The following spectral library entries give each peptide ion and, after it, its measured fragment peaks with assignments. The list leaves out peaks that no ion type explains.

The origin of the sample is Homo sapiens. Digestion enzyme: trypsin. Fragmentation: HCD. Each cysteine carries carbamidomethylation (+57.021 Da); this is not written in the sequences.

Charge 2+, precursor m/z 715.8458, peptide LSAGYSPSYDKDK
129.103	20 "y1-H2O"
136.077	22 "Y immonium"
147.114	5 "y1"
159.077	4 "internal-SA"
173.129	21 "a2"
183.114	22 "b2-H2O"
201.124	11 "b2"
221.093	5 "internal-GY"
254.150	9 "b3-H2O"
262.142	7 "y2"
301.188	5 "a4"
308.124	7 "internal-GYS"
329.185	6 "b4"
379.163	9 "internal-SAGY"
390.237	8 "y3"
426.707	7 "y7²⁺"
463.182	6 "internal-PSYD"
470.226	8 "y8²⁺"
505.271	5 "y4"
551.760	8 "y9²⁺"
580.267	8 "y10²⁺"
615.785	44 "y11²⁺"
659.305	45 "y12²⁺"
706.848	11 "precursor-H2O²⁺"
852.411	100 "y7"
939.443	72 "y8"
1102.512	20 "y9"
1159.516	31 "y10"
1230.579	25 "y11"
1317.580	9 "y12"
Match probability: 99%

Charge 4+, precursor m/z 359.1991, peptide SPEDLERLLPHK
102.055	9 "E immonium"
110.072	26 "H immonium"
129.102	20 "y1-H2O"
130.086	17 "y1-NH3"
147.113	22 "y1"
157.097	24 "a2"
185.092	9 "b2"
191.115	11 "y3²⁺"
266.161	16 "y2-H2O"
284.172	20 "y2"
337.441	100 "y11⁴⁺"
337.692	53 "y11⁴⁺ isotope"
342.130	11 "internal-PED"
363.214	11 "y3-H2O"
381.224	50 "y3"
382.248	4 "y6²⁺"
414.197	12 "b7²⁺"
429.162	5 "b4"
437.766	10 "y7-H2O²⁺"
446.773	15 "y7²⁺"
449.586	10 "y11³⁺"
449.919	11 "y11³⁺ isotope"
494.310	6 "y4"
503.315	11 "y8²⁺"
512.320	6 "internal-LERL"
514.262	6 "internal-DLER"
560.828	16 "y9²⁺"
616.345	6 "y10-H2O²⁺"
Match probability: 99%

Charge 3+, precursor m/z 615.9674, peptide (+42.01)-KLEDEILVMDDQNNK
129.102	38 "y1-H2O"
130.086	11 "y1-NH3"
143.118	9 "a1"
147.113	13 "y1"
244.092	13 "internal-DQ"
261.156	16 "y2"
375.198	18 "y3"
413.241	15 "b3"
486.232	18 "y4-NH3"
503.256	15 "y4"
510.259	10 "b4-H2O"
528.266	21 "b4"
618.284	29 "y5"
639.301	11 "b5-H2O"
640.286	11 "b5-NH3"
657.309	61 "b5"
716.290	13 "y6-NH3"
733.311	64 "y6"
742.398	19 "a6"
752.383	20 "b6-H2O"
770.393	100 "b6"
855.480	17 "a7"
864.352	91 "y7"
883.480	35 "b7"
963.418	28 "y8"
982.553	11 "b8"
Match probability: 99%

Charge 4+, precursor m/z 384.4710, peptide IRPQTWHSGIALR
180.124	4 "y3²⁺"
225.099	4 "internal-HS"
226.118	10 "internal-PQ"
253.166	100 "b2-NH3"
254.162	24 "internal-RP"
270.192	41 "b2"
271.179	8 "y2-NH3"
288.203	52 "y2"
324.144	7 "internal-WH"
342.213	8 "y3-NH3"
359.240	100 "y3"
368.215	18 "y7-H2O²⁺"
377.222	28 "y7²⁺"
416.559	8 "b11³⁺"
416.889	10 "b11³⁺ isotope"
422.563	13 "y11³⁺"
460.248	12 "b7²⁺"
461.750	12 "y8-NH3²⁺"
472.327	11 "y4"
474.597	25 "y12³⁺"
495.305	8 "b4"
511.778	3 "y9-H2O²⁺"
520.785	9 "y9²⁺"
523.269	31 "b9-H2O²⁺"
529.346	47 "y5"
532.275	24 "b9²⁺"
575.810	9 "y10-H2O²⁺"
576.302	20 "y10-NH3²⁺"
615.820	3 "b11-NH3²⁺"
616.378	99 "y6"
735.423	4 "y7-H2O"
753.438	24 "y7"
782.429	9 "b6"
939.523	3 "y8"
Match probability: 99%